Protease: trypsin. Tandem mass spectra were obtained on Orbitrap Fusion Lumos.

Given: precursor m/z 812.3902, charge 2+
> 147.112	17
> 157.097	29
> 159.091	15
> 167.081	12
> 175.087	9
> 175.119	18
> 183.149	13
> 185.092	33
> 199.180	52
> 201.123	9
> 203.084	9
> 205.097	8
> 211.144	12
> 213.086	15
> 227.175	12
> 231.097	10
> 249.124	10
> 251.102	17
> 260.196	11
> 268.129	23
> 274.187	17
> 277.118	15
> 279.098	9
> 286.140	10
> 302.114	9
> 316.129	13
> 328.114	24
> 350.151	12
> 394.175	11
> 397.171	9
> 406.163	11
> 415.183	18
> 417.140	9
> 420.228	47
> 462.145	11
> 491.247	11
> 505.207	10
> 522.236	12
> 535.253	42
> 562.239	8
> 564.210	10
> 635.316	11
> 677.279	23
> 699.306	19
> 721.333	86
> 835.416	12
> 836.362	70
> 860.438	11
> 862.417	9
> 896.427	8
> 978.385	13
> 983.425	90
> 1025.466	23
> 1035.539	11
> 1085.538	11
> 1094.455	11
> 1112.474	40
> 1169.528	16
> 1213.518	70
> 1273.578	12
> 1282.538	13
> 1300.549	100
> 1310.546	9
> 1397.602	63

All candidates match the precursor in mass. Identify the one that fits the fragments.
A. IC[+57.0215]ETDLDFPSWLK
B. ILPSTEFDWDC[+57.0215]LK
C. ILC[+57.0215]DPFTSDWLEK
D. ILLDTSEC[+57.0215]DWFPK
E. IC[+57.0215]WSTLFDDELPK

Option: B; peptide: ILPSTEFDWDC[+57.0215]LK. How many b and y ions does each candidate match? 2 for A, 13 for B, 4 for C, 4 for D and 1 for E.

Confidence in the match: confident, 99%
Ion assignments: 147.11 = y1, 157.10 = int(PS-CO), 159.09 = W immonium, 167.08 = int(PS-H2O), 183.15 = int(LP-CO), 185.09 = int(PS), 199.18 = a2, 211.14 = int(LP), 213.09 = int(TE-H2O), 227.18 = b2, 231.10 = int(TE), 249.12 = int(EF-CO), 260.20 = y2, 268.13 = int(PST-H2O), 277.12 = int(EF), 286.14 = int(PST), 302.11 = int(DW), 415.18 = int(PSTE), 417.14 = int(DWD), 420.23 = y3, 462.15 = int(WDC[+57.0215]), 535.25 = y4, 564.21 = int(FDWD), 677.28 = int(PSTEFD), 699.31 = y11++, 721.33 = y5, 836.36 = y6, 983.43 = y7, 1094.46 = y8-H2O, 1112.47 = y8, 1213.52 = y9, 1282.54 = y10-H2O, 1300.55 = y10, 1397.60 = y11